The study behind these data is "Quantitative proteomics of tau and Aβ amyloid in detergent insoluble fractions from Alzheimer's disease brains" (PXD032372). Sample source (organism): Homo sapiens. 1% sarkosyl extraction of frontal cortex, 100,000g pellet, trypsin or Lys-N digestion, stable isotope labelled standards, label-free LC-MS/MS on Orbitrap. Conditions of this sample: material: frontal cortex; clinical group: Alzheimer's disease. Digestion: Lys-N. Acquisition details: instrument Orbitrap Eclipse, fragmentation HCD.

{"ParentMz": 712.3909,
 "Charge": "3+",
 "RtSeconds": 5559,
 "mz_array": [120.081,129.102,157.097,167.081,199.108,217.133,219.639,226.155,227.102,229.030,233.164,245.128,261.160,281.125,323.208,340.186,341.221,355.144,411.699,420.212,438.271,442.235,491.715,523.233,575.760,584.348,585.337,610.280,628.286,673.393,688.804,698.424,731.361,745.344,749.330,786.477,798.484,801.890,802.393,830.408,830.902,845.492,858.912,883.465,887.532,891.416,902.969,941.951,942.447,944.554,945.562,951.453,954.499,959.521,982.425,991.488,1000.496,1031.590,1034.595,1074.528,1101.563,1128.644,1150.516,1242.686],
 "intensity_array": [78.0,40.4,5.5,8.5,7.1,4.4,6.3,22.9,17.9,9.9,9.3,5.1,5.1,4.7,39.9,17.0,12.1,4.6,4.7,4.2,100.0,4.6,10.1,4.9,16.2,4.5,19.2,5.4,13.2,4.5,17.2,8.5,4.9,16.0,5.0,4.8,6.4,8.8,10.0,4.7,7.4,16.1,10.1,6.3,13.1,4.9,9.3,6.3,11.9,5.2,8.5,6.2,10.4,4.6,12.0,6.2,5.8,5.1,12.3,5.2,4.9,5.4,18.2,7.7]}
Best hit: KANINVENAFFTLARDIKA 90%
Modifications: none
Molecular formula: C96H155N27O28
Precursor mass error: -1.2 ppm
Intensity explained: 23%
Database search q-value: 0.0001
Residues the ladder does not order: K1-N8, A14-D16, K18-A19
Assignments:
673.393,y6
786.477,y7
887.532,y8
1034.595,y9
883.465,b8
442.235,b8++
954.499,b9
1101.563,b10
902.969,b16++
959.521,b17++
584.348,y5-H2O
585.337,y5-NH3
120.081,imm. F
Probably co-isolated: KTHTC[+57.0215]PPC[+57.0215]PAPELLGGPSVFLFPPKP [z=4] - y4 438.271, b5 628.286, y6 698.424, y7 845.492, y8 944.554, b8 982.425, y9 1031.590, y10 1128.644, b10 1150.516, y12 1242.686